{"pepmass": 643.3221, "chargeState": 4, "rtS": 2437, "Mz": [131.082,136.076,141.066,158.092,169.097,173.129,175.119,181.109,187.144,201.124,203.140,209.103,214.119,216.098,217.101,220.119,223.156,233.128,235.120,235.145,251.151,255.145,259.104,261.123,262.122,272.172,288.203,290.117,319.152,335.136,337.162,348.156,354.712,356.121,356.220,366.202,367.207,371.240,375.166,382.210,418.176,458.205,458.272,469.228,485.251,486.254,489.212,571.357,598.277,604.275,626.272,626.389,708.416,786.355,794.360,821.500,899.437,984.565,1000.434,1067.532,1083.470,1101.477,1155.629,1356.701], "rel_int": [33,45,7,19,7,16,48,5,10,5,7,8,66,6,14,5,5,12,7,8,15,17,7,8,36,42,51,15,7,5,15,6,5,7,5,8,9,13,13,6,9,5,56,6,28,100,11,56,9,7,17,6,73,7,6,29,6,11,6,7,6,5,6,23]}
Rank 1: (cam)-TMQAHPYNTLGGSGNYLHLSVPR
Estimated confidence: 75%
Alternative assignments: another sequence or form (25%)
Neutral mass: 2569.259 Da
Peak identities: 708.416 = y6 | 458.272 = y4 | 571.357 = y5 | 175.119 = y1 | 136.076 = immonium Y | 272.172 = y2 | 262.122 = a2 | 131.082 = a1 | 821.500 = y7 | 1356.701 = y13 | 158.092 = y1-NH3 | 626.272 = b5 | 255.145 = y2-NH3 | 173.129 = int. LS-CO | 290.117 = b2 | 337.162 = int. QAH | 251.151 = int. LH | 371.240 = y3 | 375.166 = int. PYN | 233.128 = int. PY-CO | 984.565 = y8 | 489.212 = b4 | 598.277 = a5 | 418.176 = b3 | 209.103 = int. AH | 261.123 = int. PY | 259.104 = int. SGN | 235.120 = int. HP | 1155.629 = y10 | 1000.434 = b8 | 1083.470 = b9-H2O | 216.098 = int. NT | 1101.477 = b9 | 223.156 = int. LH-CO | 201.124 = int. LS | 181.109 = int. AH-CO | 354.712 = y6++ | 335.136 = int. GNY

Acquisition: Species of origin: Equus caballus. Synovial fluid treated with hyaluronidase, low-abundance proteins enriched with ProteoMiner beads, on-bead trypsin digestion with RapiGest; nano-LC C18 2 h gradient, Q Exactive HF positive DDA top12 HCD; Progenesis QI label-free quantification. Sample conditions: material: synovial fluid; health: healthy; collection: post mortem, abattoir; extract: ProteoMiner low-abundance protein enrichment, on-bead tryptic digest. The digest was prepared with trypsin.